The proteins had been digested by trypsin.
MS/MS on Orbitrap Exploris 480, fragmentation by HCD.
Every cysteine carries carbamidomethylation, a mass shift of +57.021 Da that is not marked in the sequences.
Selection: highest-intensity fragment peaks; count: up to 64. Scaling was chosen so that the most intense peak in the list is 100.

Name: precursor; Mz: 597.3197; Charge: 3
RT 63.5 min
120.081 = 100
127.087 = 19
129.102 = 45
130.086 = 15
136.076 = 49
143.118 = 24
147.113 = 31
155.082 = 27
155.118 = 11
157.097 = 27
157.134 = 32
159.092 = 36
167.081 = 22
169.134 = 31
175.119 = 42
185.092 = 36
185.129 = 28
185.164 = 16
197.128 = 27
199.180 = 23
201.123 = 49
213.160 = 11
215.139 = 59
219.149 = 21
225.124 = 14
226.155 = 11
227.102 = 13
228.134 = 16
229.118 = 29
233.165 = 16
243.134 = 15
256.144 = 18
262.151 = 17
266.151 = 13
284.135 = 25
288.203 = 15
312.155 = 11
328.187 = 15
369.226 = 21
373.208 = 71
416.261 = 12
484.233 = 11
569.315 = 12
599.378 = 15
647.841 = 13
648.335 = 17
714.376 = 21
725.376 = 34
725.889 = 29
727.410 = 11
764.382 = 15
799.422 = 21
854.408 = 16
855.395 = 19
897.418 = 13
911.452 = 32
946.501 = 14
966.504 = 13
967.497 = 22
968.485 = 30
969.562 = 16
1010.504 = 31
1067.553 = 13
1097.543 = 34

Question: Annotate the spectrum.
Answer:
175.119: y(1)
215.139: a(2)
225.124: b(2)-H2O
243.134: b(2)
266.151: y(4)^2
288.203: y(2)
416.261: y(3)
647.841: y(11)^2
725.376: y(6)
799.422: b(15)-H2O^2
854.408: y(7)
967.497: y(8)

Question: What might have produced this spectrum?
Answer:
- ELGPVDLVLEGHDQLR - 0.99

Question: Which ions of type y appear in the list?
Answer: y1, y2, y3, y4, y6, y7, y8 and y11.

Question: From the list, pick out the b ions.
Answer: b2.

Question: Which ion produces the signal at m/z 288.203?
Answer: The m/z 288.203 peak is y(2), meaning the last 2 residues (LR), charge 1+.

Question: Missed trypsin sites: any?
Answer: No.